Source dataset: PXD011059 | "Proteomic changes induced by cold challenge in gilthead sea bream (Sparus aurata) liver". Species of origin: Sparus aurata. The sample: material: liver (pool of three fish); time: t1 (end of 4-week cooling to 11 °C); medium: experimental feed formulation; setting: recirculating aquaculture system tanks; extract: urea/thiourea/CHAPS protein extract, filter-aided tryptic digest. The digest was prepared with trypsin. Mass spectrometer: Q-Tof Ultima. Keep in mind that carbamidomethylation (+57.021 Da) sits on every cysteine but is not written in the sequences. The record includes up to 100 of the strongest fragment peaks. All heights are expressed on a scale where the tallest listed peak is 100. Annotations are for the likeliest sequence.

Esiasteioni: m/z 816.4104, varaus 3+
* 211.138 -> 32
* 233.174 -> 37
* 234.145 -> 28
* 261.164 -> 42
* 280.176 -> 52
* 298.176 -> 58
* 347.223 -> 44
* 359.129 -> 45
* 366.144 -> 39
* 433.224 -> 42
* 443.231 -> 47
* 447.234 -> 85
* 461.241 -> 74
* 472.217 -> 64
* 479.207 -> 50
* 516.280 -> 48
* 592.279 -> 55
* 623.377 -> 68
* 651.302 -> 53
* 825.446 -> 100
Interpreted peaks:
* 234.145 = y2
* 347.223 = y3
* 623.377 = y5
* 825.446 = y7
* 261.164 = b2
* 447.234 = b3
* 461.241 = y8-NH3 2+
* 298.176 = int(PLS)
* 592.279 = int(PLSYM)
ID: LFWLPLSYMPTCISDYLLSK
How sure: 90%
Runners-up: none
Modifications: only the fixed ones; Chemical formula: C117H175N23O30S2; Matched intensity: 52%; Bonds covered: 6 of 19; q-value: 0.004; Source protein: Dehydrogenase/reductase 9 (DHRS9, A0A671UUN0); Position in protein: 290-309; Neutral mass: 2446.209 Da